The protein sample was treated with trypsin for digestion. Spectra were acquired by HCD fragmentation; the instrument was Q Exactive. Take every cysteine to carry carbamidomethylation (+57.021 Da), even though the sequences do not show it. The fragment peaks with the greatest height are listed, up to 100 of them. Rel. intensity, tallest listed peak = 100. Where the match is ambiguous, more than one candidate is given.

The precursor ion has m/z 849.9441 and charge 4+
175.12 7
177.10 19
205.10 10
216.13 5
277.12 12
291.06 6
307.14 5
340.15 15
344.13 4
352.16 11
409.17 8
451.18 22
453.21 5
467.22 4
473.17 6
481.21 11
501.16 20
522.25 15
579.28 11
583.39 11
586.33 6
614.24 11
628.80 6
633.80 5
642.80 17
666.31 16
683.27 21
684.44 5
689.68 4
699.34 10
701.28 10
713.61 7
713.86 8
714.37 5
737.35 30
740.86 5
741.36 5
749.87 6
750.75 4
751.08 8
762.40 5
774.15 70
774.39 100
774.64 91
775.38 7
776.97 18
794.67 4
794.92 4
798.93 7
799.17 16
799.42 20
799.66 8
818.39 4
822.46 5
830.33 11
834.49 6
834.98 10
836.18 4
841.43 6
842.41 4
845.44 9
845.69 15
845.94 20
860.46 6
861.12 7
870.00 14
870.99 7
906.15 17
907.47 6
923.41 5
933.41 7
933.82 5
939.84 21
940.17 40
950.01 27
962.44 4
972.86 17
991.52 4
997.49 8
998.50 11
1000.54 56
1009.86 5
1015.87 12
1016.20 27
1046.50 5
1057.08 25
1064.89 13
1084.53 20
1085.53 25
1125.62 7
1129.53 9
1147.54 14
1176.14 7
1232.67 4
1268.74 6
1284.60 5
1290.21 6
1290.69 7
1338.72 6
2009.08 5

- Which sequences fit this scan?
  * GFFEVTHDITHLTCADFLRAPGVQTPVIVR: 99%

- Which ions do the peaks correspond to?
  175.12 -> y1, 177.10 -> a2, 205.10 -> b2, 352.16 -> b3, 453.21 -> a4, 467.22 -> int EVTH, 481.21 -> b4, 583.39 -> y5, 633.80 -> b11-H2O^2, 642.80 -> b11^2, 684.44 -> y6, 699.34 -> b12^2, 740.86 -> b13-H2O^2, 741.36 -> b13-H2O^2+i, 749.87 -> b13^2, 750.75 -> y20^3, 751.08 -> y20^3+i, 776.97 -> y14^2, 798.93 -> y28^4, 799.17 -> y28^4+i, 799.42 -> y28^4+2i, 799.66 -> y28^4+3i, 818.39 -> b7, 834.49 -> y15^2, 834.98 -> y15^2+i, 845.44 -> precursor-H2O^4, 845.69 -> precursor-NH3^4, 845.94 -> precursor-NH3^4+i, 860.46 -> y23^3, 870.00 -> y16^2, 906.15 -> y24^3, 933.41 -> b8, 939.84 -> y25^3, 940.17 -> y25^3+i, 950.01 -> y17^2, 972.86 -> y26^3, 991.52 -> y18-H2O^2, 1000.54 -> y18^2, 1015.87 -> y27^3, 1016.20 -> y27^3+i, 1046.50 -> b9, 1057.08 -> y19^2, 1064.89 -> y28^3, 1125.62 -> y20^2, 1129.53 -> b10-H2O, 1147.54 -> b10, 1176.14 -> y21^2, 1232.67 -> y22^2, 1284.60 -> b11, 1290.21 -> y23^2